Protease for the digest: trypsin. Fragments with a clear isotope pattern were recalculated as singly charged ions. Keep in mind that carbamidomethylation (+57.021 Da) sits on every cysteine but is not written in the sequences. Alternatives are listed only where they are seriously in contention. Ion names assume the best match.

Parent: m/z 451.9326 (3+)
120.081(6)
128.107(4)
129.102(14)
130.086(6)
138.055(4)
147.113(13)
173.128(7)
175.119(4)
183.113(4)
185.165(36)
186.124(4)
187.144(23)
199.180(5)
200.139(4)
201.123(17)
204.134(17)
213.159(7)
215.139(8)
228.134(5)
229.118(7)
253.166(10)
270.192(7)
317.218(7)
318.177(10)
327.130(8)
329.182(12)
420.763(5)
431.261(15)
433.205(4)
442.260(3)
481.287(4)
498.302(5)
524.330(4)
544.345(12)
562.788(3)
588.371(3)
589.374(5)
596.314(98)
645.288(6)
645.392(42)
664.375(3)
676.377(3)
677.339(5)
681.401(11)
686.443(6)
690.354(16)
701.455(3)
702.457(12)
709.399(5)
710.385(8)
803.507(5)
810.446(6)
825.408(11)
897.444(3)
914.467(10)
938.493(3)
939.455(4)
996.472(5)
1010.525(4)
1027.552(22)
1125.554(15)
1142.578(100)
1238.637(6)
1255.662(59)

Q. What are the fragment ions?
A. y1 (147.113), y2 (204.134), y3 (317.218), y4 (431.261), y5 (544.345), y6 (645.392), b2 (270.192), b4 (481.287), b5 (596.314), b6 (709.399), b7 (810.446), y1-H2O (129.102), y1-NH3 (130.086), y2-H2O (186.124), b2-NH3 (253.166), b3-H2O++ (175.119), a6 (681.401), internal-PND (327.130), internal-TIN (329.182)

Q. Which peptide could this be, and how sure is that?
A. IRPNDITINIGK
Assignment confidence: very high
Other contenders: none

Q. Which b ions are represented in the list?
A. b2, b4, b5, b6 and b7.

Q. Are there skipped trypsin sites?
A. No, none.

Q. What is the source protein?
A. DNA topoisomerase I (LOC104237816, A0A1U7XTW7, Nicotiana sylvestris), residues 490 to 501 (shared; other genes: 3).

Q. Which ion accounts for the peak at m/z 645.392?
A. The m/z 645.392 peak is y6, meaning the last 6 residues (TINIGK), charge 1+.